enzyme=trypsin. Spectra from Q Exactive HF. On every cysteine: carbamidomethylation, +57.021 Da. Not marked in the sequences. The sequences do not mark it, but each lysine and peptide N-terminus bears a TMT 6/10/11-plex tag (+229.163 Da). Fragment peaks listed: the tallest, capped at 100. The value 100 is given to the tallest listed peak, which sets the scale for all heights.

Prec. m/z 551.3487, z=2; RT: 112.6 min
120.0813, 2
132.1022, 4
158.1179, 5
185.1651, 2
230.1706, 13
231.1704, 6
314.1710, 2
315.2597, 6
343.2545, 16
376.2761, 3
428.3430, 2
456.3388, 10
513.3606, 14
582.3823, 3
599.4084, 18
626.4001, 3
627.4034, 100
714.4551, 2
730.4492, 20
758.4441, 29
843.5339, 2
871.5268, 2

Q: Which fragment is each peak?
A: y(1) 132.1022, y(2) 231.1704, b(1) 343.2545, b(2) 456.3388, b(3) 513.3606, b(4) 627.4034, b(5) 758.4441, b(6) 871.5268, a(1) 315.2597, a(2) 428.3430, a(4) 599.4084, a(5) 730.4492, a(6) 843.5339, intact tag 230.1706

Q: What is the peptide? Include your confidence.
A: LLGNMIVI, probability 85%; else LLGNMLVI, probability 10%
Mass alone cannot separate the I and L versions.

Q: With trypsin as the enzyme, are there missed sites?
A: No.